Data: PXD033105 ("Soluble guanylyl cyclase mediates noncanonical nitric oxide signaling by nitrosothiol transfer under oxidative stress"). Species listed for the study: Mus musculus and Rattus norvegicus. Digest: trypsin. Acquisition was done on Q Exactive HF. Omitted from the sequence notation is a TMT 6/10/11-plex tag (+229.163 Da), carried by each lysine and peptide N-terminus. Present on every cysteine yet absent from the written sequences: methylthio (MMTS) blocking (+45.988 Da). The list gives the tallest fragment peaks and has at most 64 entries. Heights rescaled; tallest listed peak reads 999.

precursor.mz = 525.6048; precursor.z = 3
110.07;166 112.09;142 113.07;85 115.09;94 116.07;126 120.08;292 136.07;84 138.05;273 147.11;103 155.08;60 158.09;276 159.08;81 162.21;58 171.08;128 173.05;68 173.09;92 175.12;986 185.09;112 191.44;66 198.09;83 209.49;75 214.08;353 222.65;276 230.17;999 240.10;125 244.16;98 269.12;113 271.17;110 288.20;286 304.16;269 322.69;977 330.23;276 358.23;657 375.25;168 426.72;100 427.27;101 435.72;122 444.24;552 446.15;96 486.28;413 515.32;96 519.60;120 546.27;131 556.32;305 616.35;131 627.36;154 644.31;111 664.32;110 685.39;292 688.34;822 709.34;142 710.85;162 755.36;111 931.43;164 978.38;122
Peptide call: QQSDQDAERLR
Est. probability: 99%
Alternative assignments: n/a
Precursor mass error: -5.4 ppm
Intensity explained: 63%
Cleavages seen: 7 of 10
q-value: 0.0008
Protein match: Plectin (Plec, P30427)
Neutral mass: 1573.793 Da
Residues the ladder does not order: S3-D4, Q5-D6, A7-E8
Interpreted peaks:
- 230.17: tag ion
- 175.12: y1
- 322.69: y5 2+
- 688.34: b4
- 358.23: b1
- 444.24: y7 2+
- 486.28: b2
- 556.32: y4-NH3
- 288.20: y2
- 222.65: y3 2+
- 330.23: a1
- 158.09: y1-NH3
- 931.43: b6
- 627.36: y5-NH3
- 112.09: immonium R-NH3
- 435.72: y7-NH3 2+
- 519.60: parent-H2O 3+
- 644.31: b9 2+
- 271.17: y2-NH3
- 427.27: y3-NH3
- 446.15: int(SDQD)